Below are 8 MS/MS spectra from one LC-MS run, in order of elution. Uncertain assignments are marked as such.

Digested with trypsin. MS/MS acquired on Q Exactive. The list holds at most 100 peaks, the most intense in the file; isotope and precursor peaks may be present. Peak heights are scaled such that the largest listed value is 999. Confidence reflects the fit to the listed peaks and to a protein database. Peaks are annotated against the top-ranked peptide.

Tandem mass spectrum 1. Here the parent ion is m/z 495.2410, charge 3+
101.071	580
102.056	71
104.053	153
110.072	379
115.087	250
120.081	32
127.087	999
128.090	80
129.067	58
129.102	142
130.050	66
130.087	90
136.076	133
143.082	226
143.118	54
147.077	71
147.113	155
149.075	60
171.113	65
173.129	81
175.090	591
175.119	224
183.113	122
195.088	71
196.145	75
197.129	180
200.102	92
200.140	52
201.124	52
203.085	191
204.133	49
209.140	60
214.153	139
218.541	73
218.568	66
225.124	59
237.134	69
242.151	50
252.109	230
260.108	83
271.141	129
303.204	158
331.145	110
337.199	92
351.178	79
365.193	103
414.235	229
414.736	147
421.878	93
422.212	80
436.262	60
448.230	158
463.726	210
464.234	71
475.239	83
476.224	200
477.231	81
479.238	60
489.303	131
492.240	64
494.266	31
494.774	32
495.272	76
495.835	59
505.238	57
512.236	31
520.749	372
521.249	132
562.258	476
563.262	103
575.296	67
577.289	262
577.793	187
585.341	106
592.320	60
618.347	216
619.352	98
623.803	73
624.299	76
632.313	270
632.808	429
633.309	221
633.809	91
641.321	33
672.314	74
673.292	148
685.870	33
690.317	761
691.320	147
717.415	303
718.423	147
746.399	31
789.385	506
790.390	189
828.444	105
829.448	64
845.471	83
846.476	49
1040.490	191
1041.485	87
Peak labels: 175.119: y1 | 505.238: y4 | 562.258: y5 | 690.317: y6 | 789.385: y7 | 463.726: y8²⁺ | 492.240: y9²⁺ | 1040.490: y10 | 520.749: y10²⁺ | 577.289: y11²⁺ | 641.321: y12²⁺ | 203.085: b2 | 331.145: b3 | 672.314: y6-H2O | 673.292: y6-NH3 | 512.236: y10-NH3²⁺ | 632.313: y12-H2O²⁺ | 632.808: y12-NH3²⁺ | 175.090: a2 | 143.118: internal LG-CO | 171.113: internal LG | 195.088: internal GH | 209.140: internal HV-CO | 214.153: internal QL-CO | 237.134: internal HV | 242.151: internal QL | 252.109: internal GGH | 260.108: internal MQ | 351.178: internal GGHV | 365.193: internal HVQ | 422.212: internal GHVQ | 101.071: immonium Q | 102.056: immonium E | 104.053: immonium M | 110.072: immonium H | 521.249: y10²⁺ 13C | 563.262: y5 13C | 577.793: y11²⁺ 13C | 633.309: y12-NH3²⁺ 13C | 633.809: y12-NH3²⁺ 13C2 | 691.320: y6 13C | 790.390: y7 13C | 1041.485: y10 13C
Match: AMQLGGHVQGSNER
Confidence in the match: 0.99
Not ruled out: none
Error: +0.9 ppm; Matched intensity: 56%; Termini: one end was not made by the enzyme; Order taken from the database: A1-M2, S11-E13

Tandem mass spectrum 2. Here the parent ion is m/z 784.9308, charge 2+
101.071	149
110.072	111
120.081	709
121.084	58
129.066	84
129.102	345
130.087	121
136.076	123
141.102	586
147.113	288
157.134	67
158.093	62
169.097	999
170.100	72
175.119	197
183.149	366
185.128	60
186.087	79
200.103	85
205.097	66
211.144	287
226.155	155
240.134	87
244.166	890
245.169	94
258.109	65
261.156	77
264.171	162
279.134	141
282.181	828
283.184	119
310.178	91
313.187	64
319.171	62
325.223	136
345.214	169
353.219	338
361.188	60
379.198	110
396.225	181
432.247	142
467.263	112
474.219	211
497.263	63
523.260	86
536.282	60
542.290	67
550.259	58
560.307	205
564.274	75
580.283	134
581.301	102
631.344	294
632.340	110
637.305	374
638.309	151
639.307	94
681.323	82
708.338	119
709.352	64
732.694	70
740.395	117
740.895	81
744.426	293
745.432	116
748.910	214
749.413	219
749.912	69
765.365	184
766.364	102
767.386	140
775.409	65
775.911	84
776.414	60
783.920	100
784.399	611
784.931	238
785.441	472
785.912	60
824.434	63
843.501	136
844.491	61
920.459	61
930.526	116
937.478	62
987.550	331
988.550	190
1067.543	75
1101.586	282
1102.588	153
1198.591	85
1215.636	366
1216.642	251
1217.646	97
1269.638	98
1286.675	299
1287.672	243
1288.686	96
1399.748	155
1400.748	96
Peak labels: 147.113: y1 | 244.166: y2 | 345.214: y3 | 432.247: y4 | 560.307: y5 | 631.344: y6 | 744.426: y7 | 843.501: y8 | 930.526: y9 | 987.550: y10 | 1101.586: y11 | 1215.636: y12 | 1286.675: y13 | 1399.748: y14 | 748.910: y15²⁺ | 169.097: b2 | 282.181: b3 | 353.219: b4 | 467.263: b5 | 581.301: b6 | 824.434: b9 | 129.102: y1-H2O | 130.087: y1-NH3 | 226.155: y2-H2O | 542.290: y5-H2O | 1269.638: y13-NH3 | 740.395: y15-NH3²⁺ | 264.171: b3-H2O | 564.274: b6-NH3 | 708.338: b8-NH3 | 141.102: a2 | 325.223: a4 | 775.911: precursor-NH3²⁺ | 157.134: internal LA-CO | 158.093: internal AN-CO | 183.149: internal PL-CO | 185.128: internal LA | 186.087: internal AN | 200.103: internal AQ | 211.144: internal PL | 313.187: internal LAQ | 396.225: internal PLAN | 101.071: immonium Q | 170.100: b2 13C | 245.169: y2 13C | 283.184: b3 13C | 740.895: y15-NH3²⁺ 13C | 745.432: y7 13C | 749.413: y15²⁺ 13C | 749.912: y15²⁺ 13C2 | 776.414: precursor-NH3²⁺ 13C | 988.550: y10 13C | 1102.588: y11 13C | 1216.642: y12 13C | 1217.646: y12 13C2 | 1287.672: y13 13C | 1288.686: y13 13C2 | 1400.748: y14 13C
Match: APLANNGSVLAQSTPK with an M+1 precursor
Confidence in the match: 0.99
Not ruled out: none
Matched intensity: 67%; Order taken from the database: none

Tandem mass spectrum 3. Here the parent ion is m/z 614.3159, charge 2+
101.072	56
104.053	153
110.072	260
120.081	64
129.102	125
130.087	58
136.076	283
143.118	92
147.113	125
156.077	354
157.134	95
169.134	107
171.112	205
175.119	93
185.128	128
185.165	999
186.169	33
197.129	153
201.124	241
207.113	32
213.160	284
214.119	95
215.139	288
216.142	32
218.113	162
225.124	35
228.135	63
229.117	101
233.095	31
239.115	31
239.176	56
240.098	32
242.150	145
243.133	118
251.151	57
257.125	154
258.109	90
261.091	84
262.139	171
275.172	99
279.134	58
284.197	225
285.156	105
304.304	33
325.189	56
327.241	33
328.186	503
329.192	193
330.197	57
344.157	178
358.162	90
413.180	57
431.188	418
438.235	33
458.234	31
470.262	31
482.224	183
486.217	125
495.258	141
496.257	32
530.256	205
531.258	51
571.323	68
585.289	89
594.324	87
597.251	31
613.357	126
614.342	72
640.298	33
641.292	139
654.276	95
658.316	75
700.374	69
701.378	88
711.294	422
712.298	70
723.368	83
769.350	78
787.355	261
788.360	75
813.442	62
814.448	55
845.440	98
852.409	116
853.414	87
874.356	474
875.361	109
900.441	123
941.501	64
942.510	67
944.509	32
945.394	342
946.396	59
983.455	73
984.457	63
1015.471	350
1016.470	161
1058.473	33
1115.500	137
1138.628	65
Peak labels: 156.077: y1 | 257.125: y2 | 344.157: y3 | 431.188: y4 | 530.256: y5 | 658.316: y6 | 787.355: y7 | 900.441: y8 | 1015.471: y9 | 213.160: b2 | 328.186: b3 | 239.115: y2-H2O | 413.180: y4-H2O | 641.292: y6-NH3 | 769.350: y7-H2O | 185.165: a2 | 358.162: internal DIE | 470.262: internal IEQV | 486.217: internal DIEQ | 101.072: immonium Q | 110.072: immonium H | 186.169: a2 13C | 329.192: b3 13C | 330.197: b3 13C2 | 531.258: y5 13C | 788.360: y7 13C | 1016.470: y9 13C
Match: LVDIEQVSSTH
Confidence in the match: 0.99
Not ruled out: none
Error: +2.4 ppm; Matched intensity: 41%; Termini: one end was not made by the enzyme; Order taken from the database: L1-V2

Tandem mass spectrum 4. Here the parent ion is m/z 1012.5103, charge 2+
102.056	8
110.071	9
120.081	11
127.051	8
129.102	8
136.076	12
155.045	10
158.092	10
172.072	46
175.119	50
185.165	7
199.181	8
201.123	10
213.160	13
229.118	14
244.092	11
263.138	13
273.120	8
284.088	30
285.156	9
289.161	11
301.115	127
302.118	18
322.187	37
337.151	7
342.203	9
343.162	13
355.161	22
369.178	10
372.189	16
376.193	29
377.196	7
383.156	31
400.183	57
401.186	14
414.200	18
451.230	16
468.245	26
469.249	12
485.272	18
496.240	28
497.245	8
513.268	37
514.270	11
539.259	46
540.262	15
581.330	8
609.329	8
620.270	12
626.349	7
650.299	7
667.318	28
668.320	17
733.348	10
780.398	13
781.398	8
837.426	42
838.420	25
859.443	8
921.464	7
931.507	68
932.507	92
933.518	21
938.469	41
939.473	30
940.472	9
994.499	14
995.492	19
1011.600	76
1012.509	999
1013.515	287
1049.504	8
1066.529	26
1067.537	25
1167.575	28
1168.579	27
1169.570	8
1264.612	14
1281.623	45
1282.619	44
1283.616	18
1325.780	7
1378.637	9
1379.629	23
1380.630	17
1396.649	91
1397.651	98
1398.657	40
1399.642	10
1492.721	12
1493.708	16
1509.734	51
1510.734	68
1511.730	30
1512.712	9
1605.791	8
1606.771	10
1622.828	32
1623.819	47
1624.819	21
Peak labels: 175.119: y1 | 289.161: y2 | 376.193: y3 | 539.259: y4 | 667.318: y5 | 780.398: y6 | 837.426: y7 | 938.469: y8 | 1066.529: y9 | 1167.575: y10 | 1281.623: y11 | 1396.649: y12 | 1509.734: y13 | 1622.828: y14 | 172.072: b2 | 301.115: b3 | 400.183: b4 | 513.268: b5 | 626.349: b6 | 158.092: y1-NH3 | 1049.504: y9-NH3 | 1378.637: y12-H2O | 1379.629: y12-NH3 | 1605.791: y14-NH3 | 155.045: b2-NH3 | 284.088: b3-NH3 | 383.156: b4-NH3 | 496.240: b5-NH3 | 609.329: b6-NH3 | 273.120: a3 | 372.189: a4 | 485.272: a5 | 185.165: internal VL-CO | 201.123: internal EV-CO | 213.160: internal VL | 229.118: internal EV | 244.092: internal NE | 342.203: internal EVL | 343.162: internal NEV | 102.056: immonium E | 136.076: immonium Y | 302.118: b3 13C | 377.196: y3 13C | 401.186: b4 13C | 497.245: b5-NH3 13C | 514.270: b5 13C | 540.262: y4 13C | 668.320: y5 13C | 781.398: y6 13C | 939.473: y8 13C | 940.472: y8 13C2 | 1067.537: y9 13C | 1168.579: y10 13C | 1282.619: y11 13C | 1283.616: y11 13C2 | 1380.630: y12-NH3 13C | 1397.651: y12 13C | 1398.657: y12 13C2 | 1510.734: y13 13C | 1511.730: y13 13C2 | 1623.819: y14 13C | 1624.819: y14 13C2
Match: GNEVLIDNTQTGLQYSNR with an M+2 precursor
Confidence in the match: 0.90
Not ruled out: none
Matched intensity: 46%; Order taken from the database: G1-N2

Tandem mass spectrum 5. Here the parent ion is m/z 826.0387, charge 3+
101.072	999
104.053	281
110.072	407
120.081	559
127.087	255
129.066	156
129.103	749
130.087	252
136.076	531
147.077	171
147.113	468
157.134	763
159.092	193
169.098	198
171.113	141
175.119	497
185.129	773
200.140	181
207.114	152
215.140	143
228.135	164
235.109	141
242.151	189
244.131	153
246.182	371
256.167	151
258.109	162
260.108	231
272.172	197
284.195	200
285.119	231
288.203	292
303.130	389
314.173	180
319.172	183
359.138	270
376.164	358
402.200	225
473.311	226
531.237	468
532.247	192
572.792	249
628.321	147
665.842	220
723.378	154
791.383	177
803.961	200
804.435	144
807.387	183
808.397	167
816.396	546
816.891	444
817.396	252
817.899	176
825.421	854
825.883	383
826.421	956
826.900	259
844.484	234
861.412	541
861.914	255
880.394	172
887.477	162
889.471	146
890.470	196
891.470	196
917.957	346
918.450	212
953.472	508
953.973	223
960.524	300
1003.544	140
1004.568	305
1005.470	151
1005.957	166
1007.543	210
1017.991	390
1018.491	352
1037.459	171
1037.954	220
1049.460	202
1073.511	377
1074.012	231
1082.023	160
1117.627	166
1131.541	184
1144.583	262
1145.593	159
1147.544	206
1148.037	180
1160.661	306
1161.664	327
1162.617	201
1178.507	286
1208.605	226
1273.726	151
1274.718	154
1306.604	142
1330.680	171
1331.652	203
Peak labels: 147.113: y1 | 246.182: y2 | 887.477: y9 | 1037.459: y18²⁺ | 303.130: b3 | 402.200: b4 | 129.103: y1-H2O | 130.087: y1-NH3 | 285.119: b3-H2O | 147.077: a2 | 101.072: immonium Q | 104.053: immonium M | 110.072: immonium H | 136.076: immonium Y | 159.092: immonium W | 1037.954: y18²⁺ 13C
Match: SSQVWEGHDM[+15.9949]DHYADDVAAVVK with an M+1 precursor
Confidence in the match: 0.60
Not ruled out: none

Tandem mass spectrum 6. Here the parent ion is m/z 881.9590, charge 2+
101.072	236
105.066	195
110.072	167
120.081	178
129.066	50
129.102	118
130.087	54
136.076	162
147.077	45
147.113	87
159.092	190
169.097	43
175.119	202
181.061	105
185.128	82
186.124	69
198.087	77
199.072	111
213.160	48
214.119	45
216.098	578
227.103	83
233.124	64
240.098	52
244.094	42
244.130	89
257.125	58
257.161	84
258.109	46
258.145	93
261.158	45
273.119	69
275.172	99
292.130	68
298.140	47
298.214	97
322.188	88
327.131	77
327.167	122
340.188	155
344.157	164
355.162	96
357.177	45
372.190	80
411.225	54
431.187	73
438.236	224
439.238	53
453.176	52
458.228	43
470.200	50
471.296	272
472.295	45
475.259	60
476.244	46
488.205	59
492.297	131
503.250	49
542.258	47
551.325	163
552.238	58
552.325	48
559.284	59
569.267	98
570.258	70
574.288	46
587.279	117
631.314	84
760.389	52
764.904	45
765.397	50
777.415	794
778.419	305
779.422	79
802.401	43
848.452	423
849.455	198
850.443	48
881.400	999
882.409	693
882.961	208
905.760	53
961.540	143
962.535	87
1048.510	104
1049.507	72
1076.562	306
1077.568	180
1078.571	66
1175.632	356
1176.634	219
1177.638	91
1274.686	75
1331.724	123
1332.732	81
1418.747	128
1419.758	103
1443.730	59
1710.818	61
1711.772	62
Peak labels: 147.113: y1 | 275.172: y2 | 438.236: y3 | 551.325: y4 | 777.415: y6 | 848.452: y7 | 961.540: y8 | 1076.562: y9 | 1175.632: y10 | 1331.724: y12 | 1418.747: y13 | 216.098: b2 | 344.157: b3 | 431.187: b4 | 587.279: b6 | 129.102: y1-H2O | 130.087: y1-NH3 | 257.161: y2-H2O | 258.145: y2-NH3 | 760.389: y6-NH3 | 764.904: y14-H2O²⁺ | 765.397: y14-NH3²⁺ | 198.087: b2-H2O | 199.072: b2-NH3 | 327.131: b3-NH3 | 470.200: b5-H2O | 569.267: b6-H2O | 570.258: b6-NH3 | 559.284: a6 | 169.097: internal AP | 185.128: internal IA | 227.103: internal PE | 244.130: internal SGV | 257.125: internal QQ | 273.119: internal QSG | 292.130: internal YQ | 298.140: internal APE | 340.188: internal PEL | 372.190: internal QSGV | 411.225: internal IAPE | 503.250: internal PELY | 631.314: internal PELYQ | 101.072: immonium Q | 136.076: immonium Y | 439.238: y3 13C | 552.325: y4 13C | 778.419: y6 13C | 779.422: y6 13C2 | 849.455: y7 13C | 962.535: y8 13C | 1077.568: y9 13C | 1078.571: y9 13C2 | 1176.634: y10 13C | 1177.638: y10 13C2 | 1332.732: y12 13C | 1419.758: y13 13C
Match: SQQSGVVDIAPELYQK with an M+1 precursor
Confidence in the match: 0.99
Not ruled out: none
Matched intensity: 59%; Order taken from the database: S1-Q2, G5-V6, P11-E12

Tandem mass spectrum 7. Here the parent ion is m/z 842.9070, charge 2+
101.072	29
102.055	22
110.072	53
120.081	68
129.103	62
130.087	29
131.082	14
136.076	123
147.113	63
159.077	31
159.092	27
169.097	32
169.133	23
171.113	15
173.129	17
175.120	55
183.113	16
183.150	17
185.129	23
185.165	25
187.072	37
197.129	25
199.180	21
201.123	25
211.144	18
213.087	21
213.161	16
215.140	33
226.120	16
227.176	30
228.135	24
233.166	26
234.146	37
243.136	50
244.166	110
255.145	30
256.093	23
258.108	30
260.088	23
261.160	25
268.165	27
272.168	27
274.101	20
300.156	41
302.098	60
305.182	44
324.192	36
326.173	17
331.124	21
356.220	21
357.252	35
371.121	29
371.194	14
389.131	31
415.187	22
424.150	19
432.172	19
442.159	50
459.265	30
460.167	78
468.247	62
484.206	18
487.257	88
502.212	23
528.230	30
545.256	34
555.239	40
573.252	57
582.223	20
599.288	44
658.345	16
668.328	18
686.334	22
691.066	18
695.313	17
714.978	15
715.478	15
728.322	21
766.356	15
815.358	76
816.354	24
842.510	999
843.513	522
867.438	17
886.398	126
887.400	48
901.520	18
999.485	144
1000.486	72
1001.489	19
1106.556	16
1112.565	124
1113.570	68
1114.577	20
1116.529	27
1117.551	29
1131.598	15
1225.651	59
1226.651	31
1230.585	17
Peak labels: 147.113: y1 | 234.146: y2 | 305.182: y3 | 468.247: y4 | 599.288: y5 | 728.322: y6 | 815.358: y7 | 886.398: y8 | 999.485: y9 | 1112.565: y10 | 1225.651: y11 | 159.077: b2 | 274.101: b3 | 331.124: b4 | 460.167: b5 | 573.252: b6 | 686.334: b7 | 129.103: y1-H2O | 130.087: y1-NH3 | 256.093: b3-H2O | 442.159: b5-H2O | 555.239: b6-H2O | 668.328: b7-H2O | 131.082: a2 | 432.172: a5 | 545.256: a6 | 658.345: a7 | 260.088: internal SN[+0.9840]G | 300.156: internal GEI | 302.098: internal N[+0.9840]GE | 356.220: internal EII | 389.131: internal SN[+0.9840]GE | 102.055: immonium E | 136.076: immonium Y | 887.400: y8 13C | 1000.486: y9 13C | 1001.489: y9 13C2 | 1113.570: y10 13C | 1114.577: y10 13C2 | 1226.651: y11 13C
Match: ASN[+0.9840]GEIILASEMYASK
Confidence in the match: 0.99
Not ruled out: none
Error: -1.8 ppm; Matched intensity: 38%; Order taken from the database: A1-S2

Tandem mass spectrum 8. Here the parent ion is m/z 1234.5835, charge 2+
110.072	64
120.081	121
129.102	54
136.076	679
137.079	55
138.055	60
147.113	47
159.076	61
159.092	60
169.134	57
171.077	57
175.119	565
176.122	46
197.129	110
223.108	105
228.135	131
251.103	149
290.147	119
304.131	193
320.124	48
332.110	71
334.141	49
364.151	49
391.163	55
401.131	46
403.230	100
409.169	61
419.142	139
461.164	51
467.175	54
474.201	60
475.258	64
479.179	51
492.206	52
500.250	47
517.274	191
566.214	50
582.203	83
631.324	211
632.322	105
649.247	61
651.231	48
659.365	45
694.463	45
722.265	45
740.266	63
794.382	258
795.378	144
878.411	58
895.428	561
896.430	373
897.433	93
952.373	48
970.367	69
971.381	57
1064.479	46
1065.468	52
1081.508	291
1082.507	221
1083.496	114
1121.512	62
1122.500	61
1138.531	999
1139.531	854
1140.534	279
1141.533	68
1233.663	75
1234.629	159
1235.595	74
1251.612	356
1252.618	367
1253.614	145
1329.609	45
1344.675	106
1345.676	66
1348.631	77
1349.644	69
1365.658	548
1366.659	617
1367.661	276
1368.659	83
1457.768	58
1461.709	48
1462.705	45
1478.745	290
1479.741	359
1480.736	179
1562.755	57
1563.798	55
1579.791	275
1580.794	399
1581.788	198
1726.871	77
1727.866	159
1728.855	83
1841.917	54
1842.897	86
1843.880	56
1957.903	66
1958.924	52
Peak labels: 175.119: y1 | 290.147: y2 | 403.230: y3 | 517.274: y4 | 631.324: y5 | 794.382: y6 | 895.428: y7 | 1081.508: y8 | 1138.531: y9 | 1251.612: y10 | 1365.658: y11 | 1478.745: y12 | 1579.791: y13 | 1726.871: y14 | 159.076: b2 | 409.169: b4 | 500.250: y4-NH3 | 878.411: y7-NH3 | 1064.479: y8-NH3 | 1121.512: y9-NH3 | 1348.631: y11-NH3 | 1461.709: y12-NH3 | 1562.755: y13-NH3 | 304.131: b3-H2O | 391.163: b4-H2O | 492.206: b5-H2O | 722.265: b7-H2O | 223.108: internal SY-CO | 228.135: internal LN | 251.103: internal SY | 332.110: internal TDD | 364.151: internal DFT | 419.142: internal STDD | 467.175: internal YSTD | 479.179: internal TDDF | 120.081: immonium F | 136.076: immonium Y | 159.092: immonium W | 137.079: immonium Y 13C | 176.122: y1 13C | 632.322: y5 13C | 795.378: y6 13C | 896.430: y7 13C | 897.433: y7 13C2 | 1082.507: y8 13C | 1139.531: y9 13C | 1140.534: y9 13C2 | 1141.533: y9 13C3 | 1252.618: y10 13C | 1253.614: y10 13C2 | 1349.644: y11-NH3 13C | 1366.659: y11 13C | 1367.661: y11 13C2 | 1368.659: y11 13C3 | 1462.705: y12-NH3 13C | 1479.741: y12 13C | 1480.736: y12 13C2 | 1580.794: y13 13C | 1581.788: y13 13C2 | 1727.866: y14 13C | 1728.855: y14 13C2
Match: ASYSTDDFTLNLGWTYNNLDR with an M+2 precursor
Confidence in the match: 0.90
Not ruled out: none
Matched intensity: 83%; Order taken from the database: A1-S2, Y3-S4, T5-D7